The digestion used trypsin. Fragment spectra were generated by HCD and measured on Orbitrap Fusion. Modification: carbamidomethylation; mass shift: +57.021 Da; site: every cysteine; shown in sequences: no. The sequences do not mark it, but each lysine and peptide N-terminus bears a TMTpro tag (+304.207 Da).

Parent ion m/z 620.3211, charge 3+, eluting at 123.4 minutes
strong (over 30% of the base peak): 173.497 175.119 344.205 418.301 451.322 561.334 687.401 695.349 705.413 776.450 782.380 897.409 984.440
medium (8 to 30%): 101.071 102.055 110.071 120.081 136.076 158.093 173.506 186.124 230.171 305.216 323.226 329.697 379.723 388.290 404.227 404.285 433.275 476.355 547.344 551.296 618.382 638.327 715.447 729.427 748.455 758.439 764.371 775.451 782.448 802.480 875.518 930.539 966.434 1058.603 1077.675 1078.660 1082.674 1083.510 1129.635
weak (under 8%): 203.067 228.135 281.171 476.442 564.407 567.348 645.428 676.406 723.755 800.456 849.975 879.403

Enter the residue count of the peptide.
16 amino acid residues.

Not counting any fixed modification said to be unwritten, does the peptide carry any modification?
No, nothing to report.

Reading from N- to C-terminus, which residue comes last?
R, arginine.

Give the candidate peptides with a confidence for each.
LEASAVSDSGSFAASR 99%

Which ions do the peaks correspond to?
- 776.450: b5
- 984.440: y10
- 782.380: y8
- 687.401: b4-H2O
- 705.413: b4
- 897.409: y9
- 175.119: y1
- 695.349: y7
- 418.301: b1
- 618.382: b3
- 547.344: b2
- 305.216: whole tag
- 758.439: b5-H2O
- 966.434: y10-H2O
- 404.227: y4
- 638.327: y6
- 1083.510: y11
- 551.296: y5
- 875.518: b6
- 120.081: F immonium
- 748.455: a5
- 764.371: y8-H2O
- 158.093: y1-NH3
- 102.055: E immonium
- 203.067: int. SD
- 879.403: y9-H2O

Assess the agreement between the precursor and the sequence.
The theoretical value, m/z 620.3204, yields a relative error of +1.2 ppm.

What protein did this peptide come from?
DNA polymerase alpha catalytic subunit (Pola1, P33609), residues 11 to 26.

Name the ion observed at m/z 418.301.
m/z 418.301 is b1: the first residue (L), charge 1+.